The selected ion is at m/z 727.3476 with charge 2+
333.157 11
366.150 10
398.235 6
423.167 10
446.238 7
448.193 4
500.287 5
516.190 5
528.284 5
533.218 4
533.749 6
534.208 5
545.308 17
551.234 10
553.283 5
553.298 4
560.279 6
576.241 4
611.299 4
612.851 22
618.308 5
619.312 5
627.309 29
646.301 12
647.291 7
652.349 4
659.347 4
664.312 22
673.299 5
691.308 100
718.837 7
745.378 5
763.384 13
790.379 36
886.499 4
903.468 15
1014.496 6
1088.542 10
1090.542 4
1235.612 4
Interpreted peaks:
y6	691.308
y7	790.379
y8	903.468
y10	1088.542
y11	1235.612
y11^2	618.308
b3	366.150
b4	423.167
b5	551.234
b6	664.312
b7	763.384
y3-18	333.157
y4-17	448.193
y5-18	576.241
y6-64	627.309
y6-18	673.299
y9-17	1014.496
b5-18	533.218
b5-17	534.208
b6-18	646.301
b6-17	647.291
b7-18	745.378
p-17^2	718.837
int(FGQL)	446.238
Best match: SMFGQLVPENGM[+15.9949]K
Confidence: very strong, 99%
Alternatives: none in contention
Modifications: oxidation on M12
Formula: C62H100N16O20S2
Intensity explained: 76%
Bond coverage: 6 of 12
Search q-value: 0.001
Protein: Beta-xylanase (CHGG_00030, Q2HIC4)
Position in protein: 54-66
Neutral mass: 1452.681 Da

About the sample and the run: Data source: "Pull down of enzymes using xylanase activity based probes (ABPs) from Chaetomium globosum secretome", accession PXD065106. Sample from Chaetomium globosum. Recorded for this sample: material: secretome; medium: Mandels medium with 10 g/L arabinoxylan; extract: streptavidin bead pull-down, tryptic digest. The protease here was trypsin. The mass spectrometer was timsTOF HT.